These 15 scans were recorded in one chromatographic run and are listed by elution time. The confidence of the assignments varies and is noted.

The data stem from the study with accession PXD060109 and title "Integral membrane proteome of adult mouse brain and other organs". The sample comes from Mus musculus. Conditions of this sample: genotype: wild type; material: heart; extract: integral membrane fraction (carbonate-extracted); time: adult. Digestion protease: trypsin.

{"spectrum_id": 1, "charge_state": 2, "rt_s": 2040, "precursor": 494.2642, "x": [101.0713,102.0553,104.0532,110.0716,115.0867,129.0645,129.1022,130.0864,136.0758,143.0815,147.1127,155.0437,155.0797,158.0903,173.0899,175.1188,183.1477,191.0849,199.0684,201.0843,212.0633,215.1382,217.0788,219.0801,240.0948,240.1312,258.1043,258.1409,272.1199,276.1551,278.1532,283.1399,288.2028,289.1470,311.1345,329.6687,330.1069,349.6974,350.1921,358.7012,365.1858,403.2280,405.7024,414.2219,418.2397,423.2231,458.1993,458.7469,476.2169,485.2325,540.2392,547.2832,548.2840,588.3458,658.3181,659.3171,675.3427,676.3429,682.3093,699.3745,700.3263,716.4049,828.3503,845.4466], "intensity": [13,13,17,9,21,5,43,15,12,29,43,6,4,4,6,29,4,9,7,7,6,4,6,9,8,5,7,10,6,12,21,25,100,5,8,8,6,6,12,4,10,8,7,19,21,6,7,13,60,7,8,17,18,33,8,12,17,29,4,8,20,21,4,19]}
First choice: AAEQGKDIR
Certainty: 99%
Runners-up: none close
Elemental formula: C40H70N14O15 | Calculated monoisotopic mass: 986.5145 Da | Intensity explained: 40%
Fragment assignments:
- 175.12: y1+ +R
- 288.20: y2+ +I
- 403.23: y3+ +D
- 588.35: y5+ +GK
- 716.40: y6+ +Q
- 845.45: y7+ +E
- 423.22: y7++
- 458.75: y8++ +A
- 143.08: b2+ +AA
- 700.33: b7+
- 158.09: y1-NH3+
- 699.37: y6-NH3+
- 349.70: y6-H2O++
- 350.19: y6-NH3++
- 414.22: y7-H2O++
- 682.31: b7-H2O+
- 115.09: a2+
- 101.07: Q immonium
- 102.06: E immonium

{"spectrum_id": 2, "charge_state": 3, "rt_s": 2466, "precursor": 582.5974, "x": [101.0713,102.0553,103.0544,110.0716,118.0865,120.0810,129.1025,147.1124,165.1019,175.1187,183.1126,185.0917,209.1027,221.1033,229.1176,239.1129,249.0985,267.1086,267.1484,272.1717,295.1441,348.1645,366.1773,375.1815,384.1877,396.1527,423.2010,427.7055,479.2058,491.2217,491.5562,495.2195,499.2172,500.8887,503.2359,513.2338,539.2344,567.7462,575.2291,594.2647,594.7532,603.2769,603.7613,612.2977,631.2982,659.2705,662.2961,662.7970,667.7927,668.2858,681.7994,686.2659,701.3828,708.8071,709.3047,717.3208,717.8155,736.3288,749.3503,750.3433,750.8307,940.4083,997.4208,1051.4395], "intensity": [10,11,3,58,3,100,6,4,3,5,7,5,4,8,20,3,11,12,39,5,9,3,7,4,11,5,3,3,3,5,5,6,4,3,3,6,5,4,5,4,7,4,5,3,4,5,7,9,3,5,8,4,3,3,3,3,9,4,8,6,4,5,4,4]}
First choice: FFQHANHN(deam)HVEHEV
Certainty: 55%
Runners-up: FFQHAN(deam)HNHVEHEV (40%)
Fragment assignments (first sequence):
- 118.09: y1+ +V
- 384.19: y3+ +HE
- 513.23: y4+ +E
- 612.30: y5+ +V
- 749.35: y6+ +H
- 375.18: y6++
- 662.30: y11++
- 295.14: b2+ +FF
- 423.20: b3+ +Q
- 631.30: b5+ +HA
- 997.42: b8+ +NHN(deam)
- 499.22: b8++
- 567.75: b9++ +H
- 681.80: b11++ +VE
- 750.34: b12++ +H
- 229.12: y2-H2O+
- 366.18: y3-H2O+
- 495.22: y4-H2O+
- 717.32: y12-H2O++
- 717.82: y12-NH3++
- 267.15: a2+
- 209.10: int(HA)
- 239.11: int(EH-CO)
- 249.10: int(EH-H2O)
- 267.11: int(EH)
- 396.15: int(EHE)
- 503.24: int(HVEH)
- 101.07: Q immonium
- 102.06: E immonium
- 110.07: H immonium
- 120.08: F immonium
- 662.80: y11++ isotope

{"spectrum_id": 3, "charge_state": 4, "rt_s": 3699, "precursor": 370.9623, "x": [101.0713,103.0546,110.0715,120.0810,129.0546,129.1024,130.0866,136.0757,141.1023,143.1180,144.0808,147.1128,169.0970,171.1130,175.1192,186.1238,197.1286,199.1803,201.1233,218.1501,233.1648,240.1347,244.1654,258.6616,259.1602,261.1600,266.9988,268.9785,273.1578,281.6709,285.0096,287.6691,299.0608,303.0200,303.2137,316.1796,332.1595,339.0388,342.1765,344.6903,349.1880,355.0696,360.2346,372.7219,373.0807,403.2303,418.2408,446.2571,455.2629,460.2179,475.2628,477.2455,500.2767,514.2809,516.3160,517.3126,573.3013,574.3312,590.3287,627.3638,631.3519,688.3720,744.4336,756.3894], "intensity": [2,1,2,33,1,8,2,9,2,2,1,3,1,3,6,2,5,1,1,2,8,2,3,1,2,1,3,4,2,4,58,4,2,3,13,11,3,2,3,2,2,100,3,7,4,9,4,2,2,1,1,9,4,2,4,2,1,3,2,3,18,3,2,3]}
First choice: YK(cam)QIFLGGVDKR
Certainty: 55%
Runners-up: (cam)-YKQIFLGGVDKR (20%); none of these (25%)
Fragment assignments (first sequence):
- 175.12: y1+ +R
- 303.21: y2+ +K
- 418.24: y3+ +D
- 517.31: y4+ +V
- 259.16: y4++
- 574.33: y5+ +G
- 287.67: y5++
- 631.35: y6+ +G
- 316.18: y6++
- 744.43: y7+ +L
- 372.72: y7++
- 446.26: y8++ +F
- 349.19: b2+ +YK(cam)
- 477.25: b3+ +Q
- 590.33: b4+ +I
- 332.16: b2-NH3+
- 460.22: b3-NH3+
- 573.30: b4-NH3+
- 101.07: Q immonium
- 120.08: F immonium
- 136.08: Y immonium

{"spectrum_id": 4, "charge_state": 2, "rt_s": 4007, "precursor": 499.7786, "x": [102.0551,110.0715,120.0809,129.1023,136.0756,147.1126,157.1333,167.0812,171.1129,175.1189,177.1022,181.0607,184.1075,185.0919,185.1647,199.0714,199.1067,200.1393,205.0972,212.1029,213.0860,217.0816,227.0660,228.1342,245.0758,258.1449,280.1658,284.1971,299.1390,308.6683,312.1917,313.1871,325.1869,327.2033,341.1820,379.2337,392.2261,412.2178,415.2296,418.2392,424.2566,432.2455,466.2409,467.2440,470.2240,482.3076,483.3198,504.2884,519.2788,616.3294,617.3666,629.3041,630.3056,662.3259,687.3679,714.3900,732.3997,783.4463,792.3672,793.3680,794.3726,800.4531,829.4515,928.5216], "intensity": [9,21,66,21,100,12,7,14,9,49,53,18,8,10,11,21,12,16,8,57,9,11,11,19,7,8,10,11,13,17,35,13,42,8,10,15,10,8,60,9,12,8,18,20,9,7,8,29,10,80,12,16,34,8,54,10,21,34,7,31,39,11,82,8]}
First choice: (fo)-AVIAPSGVEK
Certainty: 80%
Runners-up: none of these (20%)
Fragment assignments:
- 147.11: y1+ +K
- 432.25: y4+ +GVE
- 519.28: y5+ +S
- 616.33: y6+ +P
- 308.67: y6++
- 687.37: y7+ +A
- 800.45: y8+ +I
- 199.11: b2+ +(fo)-AV
- 312.19: b3+ +I
- 129.10: y1-H2O+
- 258.14: y2-H2O+
- 171.11: a2+
- 284.20: a3+
- 102.06: E immonium

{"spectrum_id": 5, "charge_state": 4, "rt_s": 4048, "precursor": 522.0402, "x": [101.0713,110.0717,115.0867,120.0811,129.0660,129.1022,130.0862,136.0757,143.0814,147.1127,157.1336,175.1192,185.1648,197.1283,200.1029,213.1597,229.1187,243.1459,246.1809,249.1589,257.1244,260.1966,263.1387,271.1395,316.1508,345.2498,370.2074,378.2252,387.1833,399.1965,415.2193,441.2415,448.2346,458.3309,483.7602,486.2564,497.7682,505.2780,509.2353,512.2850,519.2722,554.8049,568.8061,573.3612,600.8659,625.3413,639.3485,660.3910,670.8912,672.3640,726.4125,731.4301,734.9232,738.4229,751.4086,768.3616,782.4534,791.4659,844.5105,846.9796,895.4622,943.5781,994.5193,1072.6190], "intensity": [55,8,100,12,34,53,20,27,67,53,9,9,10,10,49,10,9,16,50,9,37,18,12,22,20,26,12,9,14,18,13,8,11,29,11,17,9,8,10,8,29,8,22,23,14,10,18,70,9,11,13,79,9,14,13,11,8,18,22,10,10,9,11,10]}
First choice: no peptide assigned

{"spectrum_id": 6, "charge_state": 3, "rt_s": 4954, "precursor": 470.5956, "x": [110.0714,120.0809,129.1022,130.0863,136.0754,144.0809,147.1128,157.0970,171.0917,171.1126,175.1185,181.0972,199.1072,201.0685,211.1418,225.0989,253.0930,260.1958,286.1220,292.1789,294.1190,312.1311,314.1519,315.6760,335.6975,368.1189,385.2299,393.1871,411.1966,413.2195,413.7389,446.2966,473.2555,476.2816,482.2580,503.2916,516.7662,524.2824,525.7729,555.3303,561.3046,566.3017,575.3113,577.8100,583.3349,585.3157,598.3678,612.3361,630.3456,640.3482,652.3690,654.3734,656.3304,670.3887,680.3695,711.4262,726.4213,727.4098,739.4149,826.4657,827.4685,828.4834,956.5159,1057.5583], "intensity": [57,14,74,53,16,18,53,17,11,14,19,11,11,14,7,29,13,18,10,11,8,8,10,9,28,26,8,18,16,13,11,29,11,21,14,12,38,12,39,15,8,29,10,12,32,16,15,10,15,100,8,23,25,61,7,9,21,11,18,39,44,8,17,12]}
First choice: VGVPTETGALT(-h2o)LNR
Certainty: 30%
Runners-up: VGVPTET(-h2o)GALTLNR (10%); none of these (60%)
Fragment assignments (first sequence):
- 175.12: y1+ +R
- 598.37: y5+
- 726.42: y7+ +GA
- 827.47: y8+ +T
- 956.52: y9+ +E
- 1057.56: y10+ +T
- 577.81: y11++ +P
- 157.10: b2+ +VG
- 652.37: y6-NH3+
- 129.10: a2+

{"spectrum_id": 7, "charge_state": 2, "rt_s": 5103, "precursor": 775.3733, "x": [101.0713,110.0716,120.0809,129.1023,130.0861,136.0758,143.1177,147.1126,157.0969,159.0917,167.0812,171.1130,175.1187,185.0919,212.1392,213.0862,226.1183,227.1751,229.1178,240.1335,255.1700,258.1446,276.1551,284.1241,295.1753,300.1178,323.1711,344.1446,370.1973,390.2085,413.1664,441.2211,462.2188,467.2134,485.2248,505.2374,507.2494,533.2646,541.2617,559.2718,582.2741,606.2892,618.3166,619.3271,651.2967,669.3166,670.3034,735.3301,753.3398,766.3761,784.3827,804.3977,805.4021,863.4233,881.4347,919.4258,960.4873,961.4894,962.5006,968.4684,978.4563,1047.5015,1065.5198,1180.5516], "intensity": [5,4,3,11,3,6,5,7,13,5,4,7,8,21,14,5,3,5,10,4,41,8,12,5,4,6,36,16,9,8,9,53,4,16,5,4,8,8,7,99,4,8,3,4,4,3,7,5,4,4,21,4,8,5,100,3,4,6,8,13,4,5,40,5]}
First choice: (fo)-ILDDPSPPQPGEEK
Certainty: 85%
Runners-up: none of these (15%)
Elemental formula: C67H104N16O26 | Calculated monoisotopic mass: 1548.7308 Da | Intensity explained: 81%
Fragment assignments:
- 147.11: y1+ +K
- 276.16: y2+ +E
- 462.22: y4+ +GE
- 559.27: y5+ +P
- 784.38: y7+ +PQ
- 881.43: y8+ +P
- 441.22: y8++
- 968.47: y9+ +S
- 1065.52: y10+ +P
- 533.26: y10++
- 1180.55: y11+ +D
- 255.17: b2+ +(fo)-IL
- 370.20: b3+ +D
- 485.22: b4+ +D
- 582.27: b5+ +P
- 129.10: y1-H2O+
- 130.09: y1-NH3+
- 258.14: y2-H2O+
- 541.26: y5-H2O+
- 670.30: y6-NH3+
- 1047.50: y10-H2O+
- 467.21: b4-H2O+
- 651.30: b6-H2O+
- 227.18: a2+
- 157.10: int(PS-CO)
- 167.08: int(PS-H2O)
- 185.09: int(PS)
- 213.09: int(DP)
- 226.12: int(PQ)
- 229.12: int(LD)
- 284.12: int(PGE)
- 300.12: int(DPS)
- 323.17: int(PPQ)
- 344.14: int(LDD)
- 413.17: int(PGEE)
- 606.29: int(PPQPGE)
- 101.07: Q immonium

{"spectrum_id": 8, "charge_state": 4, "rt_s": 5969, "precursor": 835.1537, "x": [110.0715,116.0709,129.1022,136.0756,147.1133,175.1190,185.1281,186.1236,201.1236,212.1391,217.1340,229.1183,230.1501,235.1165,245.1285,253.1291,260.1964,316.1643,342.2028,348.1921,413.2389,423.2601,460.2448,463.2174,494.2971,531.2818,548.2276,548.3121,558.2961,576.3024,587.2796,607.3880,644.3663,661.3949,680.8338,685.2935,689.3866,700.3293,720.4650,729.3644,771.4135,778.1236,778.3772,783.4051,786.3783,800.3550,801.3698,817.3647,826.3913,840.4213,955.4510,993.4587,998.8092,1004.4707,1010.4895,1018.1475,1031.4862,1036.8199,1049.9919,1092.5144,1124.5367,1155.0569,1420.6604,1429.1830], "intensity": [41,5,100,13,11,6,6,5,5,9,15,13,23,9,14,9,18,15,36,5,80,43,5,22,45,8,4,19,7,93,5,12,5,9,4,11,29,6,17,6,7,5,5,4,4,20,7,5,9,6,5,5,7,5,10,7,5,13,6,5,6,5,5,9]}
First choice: TKPFAWGDGNH(cam)TLFHNPHVNPLPTGYEHP
Certainty: 20%
Runners-up: TKPFAWGDGNHTLFH(cam)NPHVNPLPTGYEHP (15%); none of these (65%)
Fragment assignments (first sequence):
- 116.07: y1+ +P
- 253.13: y2+ +H
- 800.36: y7+
- 1010.49: y9+ +PL
- 1124.54: y10+ +N
- 680.83: y12++ +HV
- 729.36: y13++ +P
- 786.38: y14++ +N
- 955.45: y25+++
- 1004.47: y26+++ +F
- 1036.82: y27+++ +P
- 230.15: b2+ +TK
- 235.12: y2-H2O+
- 685.29: y6-H2O+
- 212.14: b2-H2O+
- 110.07: H immonium
- 136.08: Y immonium

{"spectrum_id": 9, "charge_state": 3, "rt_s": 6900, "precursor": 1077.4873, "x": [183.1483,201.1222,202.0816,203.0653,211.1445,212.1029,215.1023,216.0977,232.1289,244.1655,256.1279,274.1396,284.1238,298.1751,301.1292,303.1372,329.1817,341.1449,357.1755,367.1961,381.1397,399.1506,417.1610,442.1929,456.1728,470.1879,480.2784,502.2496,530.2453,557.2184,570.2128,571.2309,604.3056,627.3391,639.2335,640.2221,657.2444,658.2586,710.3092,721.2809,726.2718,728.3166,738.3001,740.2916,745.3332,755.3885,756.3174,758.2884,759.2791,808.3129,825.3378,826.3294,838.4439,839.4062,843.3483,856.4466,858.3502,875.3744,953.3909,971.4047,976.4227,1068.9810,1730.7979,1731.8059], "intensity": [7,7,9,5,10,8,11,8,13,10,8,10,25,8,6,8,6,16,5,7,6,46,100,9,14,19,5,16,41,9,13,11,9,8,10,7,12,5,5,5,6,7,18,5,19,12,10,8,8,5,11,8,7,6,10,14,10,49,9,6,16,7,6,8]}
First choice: (fo)-SSVDIQSPEGGDNSVPLSSIEQTPNEESSNV
Certainty: 35%
Runners-up: none of these (65%)
Fragment assignments:
- 232.13: y2+ +NV
- 875.37: y8+
- 976.42: y9+ +T
- 1730.80: y16+
- 203.07: b2+ +(fo)-SS
- 417.16: b4+ +VD
- 530.25: b5+ +I
- 745.33: b7+ +QS
- 215.10: y2-NH3+
- 858.35: y8-NH3+
- 284.12: b3-H2O+
- 399.15: b4-H2O+
- 728.32: b7-NH3+
- 274.14: a3+
- 502.25: a5+
- 183.15: int(PL-CO)
- 201.12: int(LS)
- 202.08: int(NS)
- 211.14: int(PL)
- 212.10: int(PN)
- 216.10: int(QS)
- 298.18: int(PLS)
- 329.18: int(IQS)
- 341.14: int(PNE)
- 357.18: int(DIQ)
- 442.19: int(QSPE)
- 456.17: int(PEGGD)
- 470.19: int(PNEE)
- 557.22: int(PNEES)
- 570.21: int(PEGGDN)
- 1731.81: y16+ isotope

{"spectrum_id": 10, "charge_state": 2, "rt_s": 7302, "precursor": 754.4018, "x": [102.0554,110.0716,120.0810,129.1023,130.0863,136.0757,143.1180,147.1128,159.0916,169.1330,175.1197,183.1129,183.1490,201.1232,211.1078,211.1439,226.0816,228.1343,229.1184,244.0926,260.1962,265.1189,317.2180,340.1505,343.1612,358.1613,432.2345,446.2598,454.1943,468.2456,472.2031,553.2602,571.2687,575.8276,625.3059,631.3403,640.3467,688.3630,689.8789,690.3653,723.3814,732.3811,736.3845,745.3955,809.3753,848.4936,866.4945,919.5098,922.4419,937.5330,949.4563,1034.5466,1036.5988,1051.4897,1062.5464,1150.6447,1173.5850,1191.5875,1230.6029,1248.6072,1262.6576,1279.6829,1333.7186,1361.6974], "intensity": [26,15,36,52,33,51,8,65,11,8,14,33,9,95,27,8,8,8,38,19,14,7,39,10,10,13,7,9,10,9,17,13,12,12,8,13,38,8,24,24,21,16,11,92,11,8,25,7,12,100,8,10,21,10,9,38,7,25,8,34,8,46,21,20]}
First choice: no confident match

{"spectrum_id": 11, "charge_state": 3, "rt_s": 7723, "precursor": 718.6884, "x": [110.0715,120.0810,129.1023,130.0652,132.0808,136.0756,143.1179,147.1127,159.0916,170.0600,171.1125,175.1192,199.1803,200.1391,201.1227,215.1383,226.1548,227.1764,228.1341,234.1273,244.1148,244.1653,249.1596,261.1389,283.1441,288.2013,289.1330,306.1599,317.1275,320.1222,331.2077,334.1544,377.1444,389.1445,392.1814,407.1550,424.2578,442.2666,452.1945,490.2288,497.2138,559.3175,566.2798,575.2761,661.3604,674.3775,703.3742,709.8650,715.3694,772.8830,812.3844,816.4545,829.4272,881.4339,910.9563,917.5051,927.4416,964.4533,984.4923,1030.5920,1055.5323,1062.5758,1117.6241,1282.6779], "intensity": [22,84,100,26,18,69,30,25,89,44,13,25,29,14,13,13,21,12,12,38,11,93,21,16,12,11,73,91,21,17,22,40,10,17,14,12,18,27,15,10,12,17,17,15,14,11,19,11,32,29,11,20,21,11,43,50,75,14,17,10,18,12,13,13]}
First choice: WFYIDFGGLKPSGS(fo)EPTPK
Certainty: 55%
Runners-up: WFYIDFGGLKPS(fo)GSEPTPK (35%); none of these (10%)
Fragment assignments (first sequence):
- 147.11: y1+ +K
- 244.17: y2+ +P
- 442.27: y4+ +PT
- 927.44: y9+
- 1055.53: y10+ +K
- 715.37: y14++
- 772.88: y15++ +D
- 829.43: y16++ +I
- 910.96: y17++ +Y
- 984.49: y18++ +F
- 334.15: b2+ +WF
- 497.21: b3+ +Y
- 129.10: y1-H2O+
- 226.15: y2-H2O+
- 424.26: y4-H2O+
- 812.38: y8-H2O+
- 306.16: a2+
- 143.12: int(GL-CO)
- 171.11: int(GL)
- 228.13: int(GGL)
- 320.12: int(DFG)
- 377.14: int(DFGG)
- 392.18: int(YID)
- 120.08: F immonium
- 136.08: Y immonium
- 159.09: W immonium

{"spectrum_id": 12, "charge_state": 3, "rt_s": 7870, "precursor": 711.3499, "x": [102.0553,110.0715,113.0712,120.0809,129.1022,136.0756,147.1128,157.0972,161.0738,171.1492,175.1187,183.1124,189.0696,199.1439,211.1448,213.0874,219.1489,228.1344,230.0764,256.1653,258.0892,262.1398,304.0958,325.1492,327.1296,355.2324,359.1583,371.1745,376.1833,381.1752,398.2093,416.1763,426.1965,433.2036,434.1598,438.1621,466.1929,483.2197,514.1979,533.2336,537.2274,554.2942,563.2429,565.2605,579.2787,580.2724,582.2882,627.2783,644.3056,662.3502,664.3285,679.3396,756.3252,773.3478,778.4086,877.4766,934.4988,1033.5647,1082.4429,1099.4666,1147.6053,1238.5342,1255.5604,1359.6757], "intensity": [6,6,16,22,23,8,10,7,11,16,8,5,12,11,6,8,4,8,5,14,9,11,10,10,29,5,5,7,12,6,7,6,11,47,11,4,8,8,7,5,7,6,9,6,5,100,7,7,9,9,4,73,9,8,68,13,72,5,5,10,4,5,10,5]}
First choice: GMS(fo)LNLEPDNVGVVVFGNDK
Certainty: 75%
Runners-up: none of these (25%)
Fragment assignments:
- 147.11: y1+ +K
- 262.14: y2+ +D
- 376.18: y3+ +N
- 433.20: y4+ +G
- 580.27: y5+ +F
- 679.34: y6+ +V
- 778.41: y7+ +V
- 877.48: y8+ +V
- 934.50: y9+ +G
- 1033.56: y10+ +V
- 1147.61: y11+ +N
- 189.07: b2+ +GM
- 304.10: b3+ +S(fo)
- 644.31: b6+ +LNL
- 773.35: b7+ +E
- 1099.47: b10+ +PDN
- 1255.56: b12+ +VG
- 129.10: y1-H2O+
- 359.16: y3-NH3+
- 416.18: y4-NH3+
- 563.24: y5-NH3+
- 514.20: b5-NH3+
- 627.28: b6-NH3+
- 756.33: b7-NH3+
- 1082.44: b10-NH3+
- 1238.53: b12-NH3+
- 161.07: a2+
- 157.10: int(VG)
- 171.15: int(VV-CO)
- 199.14: int(VV)
- 213.09: int(PD)
- 228.13: int(LN)
- 230.08: int(DN)
- 256.17: int(VGV)
- 327.13: int(PDN)
- 355.23: int(VGVV)
- 426.20: int(PDNV)
- 483.22: int(PDNVG)
- 582.29: int(PDNVGV)
- 102.06: E immonium
- 120.08: F immonium

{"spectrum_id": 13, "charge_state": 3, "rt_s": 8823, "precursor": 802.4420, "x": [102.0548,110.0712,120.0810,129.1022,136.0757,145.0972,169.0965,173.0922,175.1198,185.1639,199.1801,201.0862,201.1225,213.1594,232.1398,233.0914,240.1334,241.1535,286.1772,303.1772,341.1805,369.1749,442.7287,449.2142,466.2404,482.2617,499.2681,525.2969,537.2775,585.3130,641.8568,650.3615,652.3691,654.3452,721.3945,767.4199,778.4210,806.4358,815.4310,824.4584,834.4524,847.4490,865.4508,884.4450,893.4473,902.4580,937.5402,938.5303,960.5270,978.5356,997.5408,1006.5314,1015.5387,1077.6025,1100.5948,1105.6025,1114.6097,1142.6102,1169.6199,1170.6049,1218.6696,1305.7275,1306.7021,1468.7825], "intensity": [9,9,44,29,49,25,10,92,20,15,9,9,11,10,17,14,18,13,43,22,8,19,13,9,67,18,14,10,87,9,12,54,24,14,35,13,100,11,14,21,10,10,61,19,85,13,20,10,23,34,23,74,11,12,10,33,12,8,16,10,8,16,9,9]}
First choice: TALPAAELGLYSLVLS(fo)GALAYAGR
Certainty: 80%
Runners-up: none of these (20%)
Fragment assignments:
- 175.12: y1+ +R
- 232.14: y2+ +G
- 303.18: y3+ +A
- 466.24: y4+ +Y
- 537.28: y5+ +A
- 650.36: y6+ +L
- 721.39: y7+ +A
- 778.42: y8+ +G
- 893.45: y9+ +S(fo)
- 1006.53: y10+ +L
- 1105.60: y11+ +V
- 1218.67: y12+ +L
- 1305.73: y13+ +S
- 1468.78: y14+ +Y
- 173.09: b2+ +TA
- 286.18: b3+ +L
- 525.30: b6+ +PAA
- 654.35: b7+ +E
- 767.42: b8+ +L
- 824.46: b9+ +G
- 937.54: b10+ +L
- 1100.59: b11+ +Y
- 449.21: y4-NH3+
- 806.44: b9-H2O+
- 1169.62: b12-H2O+
- 145.10: a2+
- 169.10: int(PA)
- 185.16: int(LV-CO)
- 201.09: int(AE)
- 201.12: int(SL)
- 213.16: int(LV)
- 240.13: int(PAA)
- 369.17: int(PAAE)
- 482.26: int(PAAEL)
- 102.05: E immonium
- 136.08: Y immonium

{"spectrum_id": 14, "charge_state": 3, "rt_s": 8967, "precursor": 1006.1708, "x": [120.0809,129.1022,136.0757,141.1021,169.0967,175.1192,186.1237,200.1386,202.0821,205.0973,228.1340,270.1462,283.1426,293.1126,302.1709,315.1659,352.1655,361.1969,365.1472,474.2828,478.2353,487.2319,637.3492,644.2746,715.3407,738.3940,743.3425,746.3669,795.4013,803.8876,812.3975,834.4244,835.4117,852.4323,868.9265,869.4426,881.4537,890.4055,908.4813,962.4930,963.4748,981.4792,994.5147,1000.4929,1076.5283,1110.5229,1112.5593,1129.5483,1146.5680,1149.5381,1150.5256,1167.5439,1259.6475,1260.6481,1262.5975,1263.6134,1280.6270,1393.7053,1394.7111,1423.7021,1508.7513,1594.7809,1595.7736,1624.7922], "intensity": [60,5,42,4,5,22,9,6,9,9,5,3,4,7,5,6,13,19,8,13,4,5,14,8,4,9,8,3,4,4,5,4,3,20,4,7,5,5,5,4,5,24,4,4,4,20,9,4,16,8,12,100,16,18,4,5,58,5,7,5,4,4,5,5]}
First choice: FGFYEVFK(cam)ALYSNILGEENTYLWR
Certainty: 70%
Runners-up: none of these (30%)
Fragment assignments:
- 175.12: y1+ +R
- 361.20: y2+ +W
- 474.28: y3+ +L
- 637.35: y4+ +Y
- 738.39: y5+ +T
- 852.43: y6+ +N
- 981.48: y7+ +E
- 1110.52: y8+ +E
- 1167.54: y9+ +G
- 1280.63: y10+ +L
- 1393.71: y11+ +I
- 1594.78: y13+ +SN
- 205.10: b2+ +FG
- 352.17: b3+ +F
- 644.27: b5+ +YE
- 743.34: b6+ +V
- 890.41: b7+ +F
- 1146.57: b9+ +K(cam)A
- 1259.65: b10+ +L
- 812.40: b13++ +YSN
- 834.42: y6-H2O+
- 835.41: y6-NH3+
- 963.47: y7-H2O+
- 1149.54: y9-H2O+
- 1150.53: y9-NH3+
- 962.49: y16-H2O++
- 746.37: b12-H2O++
- 803.89: b13-NH3++
- 715.34: a6+
- 1000.49: parent-NH3+++
- 1508.75: parent++
- 200.14: int(NI-CO)
- 202.08: int(SN)
- 228.13: int(NI)
- 293.11: int(YE)
- 315.17: int(SNI)
- 365.15: int(YSN)
- 120.08: F immonium
- 136.08: Y immonium
- 1260.65: b10+ isotope
- 1394.71: y11+ isotope
- 1595.77: y13+ isotope

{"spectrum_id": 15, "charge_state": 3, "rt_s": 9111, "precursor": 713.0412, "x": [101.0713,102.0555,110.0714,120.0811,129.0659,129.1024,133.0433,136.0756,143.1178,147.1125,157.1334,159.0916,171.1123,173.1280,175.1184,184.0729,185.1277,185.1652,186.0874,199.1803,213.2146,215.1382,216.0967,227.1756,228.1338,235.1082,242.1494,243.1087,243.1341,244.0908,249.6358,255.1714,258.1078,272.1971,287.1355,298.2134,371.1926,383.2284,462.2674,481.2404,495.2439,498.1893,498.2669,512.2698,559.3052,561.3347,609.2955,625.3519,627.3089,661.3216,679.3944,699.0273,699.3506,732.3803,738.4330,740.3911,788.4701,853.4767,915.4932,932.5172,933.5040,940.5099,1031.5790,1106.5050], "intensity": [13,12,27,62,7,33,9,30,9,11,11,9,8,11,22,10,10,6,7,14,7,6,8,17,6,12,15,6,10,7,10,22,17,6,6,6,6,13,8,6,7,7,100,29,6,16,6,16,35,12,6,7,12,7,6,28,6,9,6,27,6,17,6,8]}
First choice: (fo)-LLQEILENSESLLEPPER
Certainty: 85%
Runners-up: none of these (15%)
Elemental formula: C93H153N23O34 | Calculated monoisotopic mass: 2136.0950 Da | Intensity explained: 42%
Fragment assignments:
- 175.12: y1+ +R
- 498.27: y4+ +PPE
- 249.64: y4++
- 627.31: y5+ +E
- 740.39: y6+ +L
- 853.48: y7+ +L
- 940.51: y8+ +S
- 255.17: b2+ +(fo)-LL
- 383.23: b3+ +Q
- 512.27: b4+ +E
- 625.35: b5+ +I
- 738.43: b6+ +L
- 287.14: y2-NH3+
- 481.24: y4-NH3+
- 609.30: y5-H2O+
- 495.24: b4-NH3+
- 227.18: a2+
- 371.19: int(LQE)
- 101.07: Q immonium
- 102.06: E immonium